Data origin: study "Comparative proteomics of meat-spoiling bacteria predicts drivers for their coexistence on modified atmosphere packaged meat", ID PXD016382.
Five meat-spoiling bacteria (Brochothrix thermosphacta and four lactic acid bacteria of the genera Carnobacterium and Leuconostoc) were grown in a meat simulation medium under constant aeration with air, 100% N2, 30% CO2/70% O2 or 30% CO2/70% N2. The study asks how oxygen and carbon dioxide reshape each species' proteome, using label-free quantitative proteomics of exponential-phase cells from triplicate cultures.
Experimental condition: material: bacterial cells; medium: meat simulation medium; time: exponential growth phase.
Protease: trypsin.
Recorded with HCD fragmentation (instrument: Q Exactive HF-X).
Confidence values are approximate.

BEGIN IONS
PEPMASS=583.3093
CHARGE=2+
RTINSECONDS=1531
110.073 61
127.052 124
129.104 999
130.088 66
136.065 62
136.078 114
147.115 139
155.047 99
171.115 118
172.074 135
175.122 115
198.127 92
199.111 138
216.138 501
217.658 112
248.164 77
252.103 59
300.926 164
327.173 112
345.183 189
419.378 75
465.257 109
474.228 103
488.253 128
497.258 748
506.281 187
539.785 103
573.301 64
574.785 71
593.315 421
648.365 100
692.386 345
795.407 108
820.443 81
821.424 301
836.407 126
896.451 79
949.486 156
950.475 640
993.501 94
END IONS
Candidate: SKEQ[+0.9840]VSPAYR (highly likely)
Modified residues: deamidation on Q4; Formula: C50H80N14O18; Calculated monoisotopic mass: 1164.5775 Da; Explained intensity: 46%; Bonds covered: 7 of 9; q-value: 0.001; Residues the ladder does not order: P7-Y9
Ion assignments:
| m/z | ion |
|---|---|
| 136.08 | Imm-Y |
| 175.12 | y1 |
| 198.13 | b2-H2O |
| 199.11 | b2-NH3 |
| 216.14 | b2 |
| 327.17 | b3-H2O |
| 345.18 | b3 |
| 474.23 | b4 |
| 506.28 | y4 |
| 539.79 | y9^2 |
| 573.30 | b5 |
| 593.32 | y5 |
| 692.39 | y6 |
| 821.42 | y7 |
| 950.48 | y8 |